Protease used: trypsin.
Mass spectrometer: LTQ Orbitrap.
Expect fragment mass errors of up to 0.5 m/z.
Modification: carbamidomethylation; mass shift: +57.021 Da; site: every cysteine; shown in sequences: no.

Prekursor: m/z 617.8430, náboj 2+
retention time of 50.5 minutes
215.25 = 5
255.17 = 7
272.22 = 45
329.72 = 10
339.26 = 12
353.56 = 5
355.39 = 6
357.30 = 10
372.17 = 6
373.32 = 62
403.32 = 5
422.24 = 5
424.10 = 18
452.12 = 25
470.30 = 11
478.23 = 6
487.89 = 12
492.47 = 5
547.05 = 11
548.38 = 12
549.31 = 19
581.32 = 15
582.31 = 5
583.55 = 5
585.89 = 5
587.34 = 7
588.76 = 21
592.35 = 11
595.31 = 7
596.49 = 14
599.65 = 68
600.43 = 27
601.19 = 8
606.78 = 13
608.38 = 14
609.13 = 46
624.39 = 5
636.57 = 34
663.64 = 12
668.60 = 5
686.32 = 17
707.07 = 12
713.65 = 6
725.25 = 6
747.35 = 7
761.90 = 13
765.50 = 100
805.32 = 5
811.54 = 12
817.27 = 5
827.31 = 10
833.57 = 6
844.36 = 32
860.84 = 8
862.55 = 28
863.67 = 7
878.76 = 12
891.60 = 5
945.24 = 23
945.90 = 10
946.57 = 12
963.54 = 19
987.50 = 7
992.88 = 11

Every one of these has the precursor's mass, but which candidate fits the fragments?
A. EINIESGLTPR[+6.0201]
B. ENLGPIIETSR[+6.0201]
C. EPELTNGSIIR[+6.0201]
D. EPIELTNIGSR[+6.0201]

A, EINIESGLTPR[+6.0201].

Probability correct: 0.99
What each peak is:
* 765.50 = y7
* 599.65 = b5
* 609.13 = parent-18^2
* 636.57 = y6
* 452.12 = b4-18
* 549.31 = y5
* 686.32 = b6
* 581.32 = b5-18
* 339.26 = b3-18
* 878.76 = y8
* 470.30 = b4
* 357.30 = b3
* 747.35 = y7-18
* 215.25 = a2
* 492.47 = y4